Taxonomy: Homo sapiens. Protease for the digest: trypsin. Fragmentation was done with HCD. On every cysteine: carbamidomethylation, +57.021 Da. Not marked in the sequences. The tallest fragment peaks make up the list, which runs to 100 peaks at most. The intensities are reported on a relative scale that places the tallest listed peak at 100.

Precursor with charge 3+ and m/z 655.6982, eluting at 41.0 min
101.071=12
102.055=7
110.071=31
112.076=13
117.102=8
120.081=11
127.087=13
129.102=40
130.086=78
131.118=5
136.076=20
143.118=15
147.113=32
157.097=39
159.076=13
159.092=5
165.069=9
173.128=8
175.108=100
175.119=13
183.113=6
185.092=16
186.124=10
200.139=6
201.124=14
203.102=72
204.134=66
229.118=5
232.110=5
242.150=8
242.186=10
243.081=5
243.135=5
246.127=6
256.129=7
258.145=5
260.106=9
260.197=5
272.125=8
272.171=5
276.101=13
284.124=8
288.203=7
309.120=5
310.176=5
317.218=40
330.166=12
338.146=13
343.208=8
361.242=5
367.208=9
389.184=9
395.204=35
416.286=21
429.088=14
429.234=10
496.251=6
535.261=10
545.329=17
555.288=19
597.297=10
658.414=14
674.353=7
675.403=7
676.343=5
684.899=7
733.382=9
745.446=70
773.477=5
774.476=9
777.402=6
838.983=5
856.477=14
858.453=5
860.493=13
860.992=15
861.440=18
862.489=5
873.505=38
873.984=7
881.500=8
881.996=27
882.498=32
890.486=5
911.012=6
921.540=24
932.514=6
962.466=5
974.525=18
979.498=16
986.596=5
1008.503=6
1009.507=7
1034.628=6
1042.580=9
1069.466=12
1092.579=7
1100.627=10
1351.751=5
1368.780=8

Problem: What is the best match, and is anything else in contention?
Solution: TTSGIHPK(carb)NIQSLEVIGK, 0.99

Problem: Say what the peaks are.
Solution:
mz,ion
101.071,imm(Q)
102.055,imm(E)
110.071,imm(H)
129.102,y1-H2O
130.086,y1-NH3
147.113,y1
173.128,SL-CO internal
175.108,a2
183.113,SL-H2O internal
185.092,b2-H2O
186.124,y2-H2O
201.124,SL internal
203.102,b2
204.134,y2
229.118,EV internal
242.150,IQ internal
243.135,LE internal
258.145,SGI internal
272.125,b3-H2O
317.218,y3
330.166,SLE internal
395.204,SGIH internal
416.286,y4
429.234,SLEV internal
545.329,y5
597.297,b6
658.414,y6
676.343,b7-H2O
684.899,y12++
745.446,y7
856.477,y8-NH3
873.505,y8
881.996,y16++
882.498,y16++ 13C
932.514,y17++
962.466,b9-NH3
979.498,b9
986.596,y9
1092.579,b10
1100.627,y10
1351.751,y12-NH3
1368.780,y12

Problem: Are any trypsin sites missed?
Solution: None present.

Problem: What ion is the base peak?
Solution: The peak at m/z 175.108 belongs to a2, i.e. the first 2 residues (TT), charge 1+, minus CO.

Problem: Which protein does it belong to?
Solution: Platelet basic protein (PPBP, P02775), residues 68 to 85.